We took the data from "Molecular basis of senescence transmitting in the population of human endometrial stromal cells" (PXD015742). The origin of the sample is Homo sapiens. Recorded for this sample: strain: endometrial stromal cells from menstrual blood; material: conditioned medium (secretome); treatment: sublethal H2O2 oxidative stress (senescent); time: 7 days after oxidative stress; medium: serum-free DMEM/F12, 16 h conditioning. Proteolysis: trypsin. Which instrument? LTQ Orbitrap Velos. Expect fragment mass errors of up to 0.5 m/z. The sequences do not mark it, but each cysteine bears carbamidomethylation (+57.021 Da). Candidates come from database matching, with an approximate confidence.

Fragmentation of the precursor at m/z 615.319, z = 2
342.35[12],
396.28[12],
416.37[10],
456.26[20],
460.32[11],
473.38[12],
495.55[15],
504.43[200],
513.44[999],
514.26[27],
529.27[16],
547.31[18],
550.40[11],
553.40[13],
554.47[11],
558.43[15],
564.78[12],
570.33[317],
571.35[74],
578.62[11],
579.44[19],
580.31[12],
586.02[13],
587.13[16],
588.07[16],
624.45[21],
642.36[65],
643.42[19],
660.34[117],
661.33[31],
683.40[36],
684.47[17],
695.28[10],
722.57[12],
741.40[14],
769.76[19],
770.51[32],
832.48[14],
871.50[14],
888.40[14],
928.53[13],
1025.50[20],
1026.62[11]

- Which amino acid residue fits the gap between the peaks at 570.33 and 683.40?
  The interval measures 113.07 and matches leucine or isoleucine (L/I), residue mass 113.08.

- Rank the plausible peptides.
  {"GFPGTSLPGPSGR": 0.99}

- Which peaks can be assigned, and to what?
  y11++ at 513.44; y6 at 570.33; y11-H2O++ at 504.43; b7 at 660.34; y6 M+1 at 571.35; b7-H2O at 642.36; y7 at 683.40; y8 at 770.51; b7 M+1 at 661.33; y11 at 1025.50; b7-H2O M+1 at 643.42; y7 M+1 at 684.47; y11 M+1 at 1026.62

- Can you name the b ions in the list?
  b7.

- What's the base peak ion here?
  The peak at m/z 513.44 is assigned to y11++, which represents the last 11 residues (PGTSLPGPSGR), charge 2+.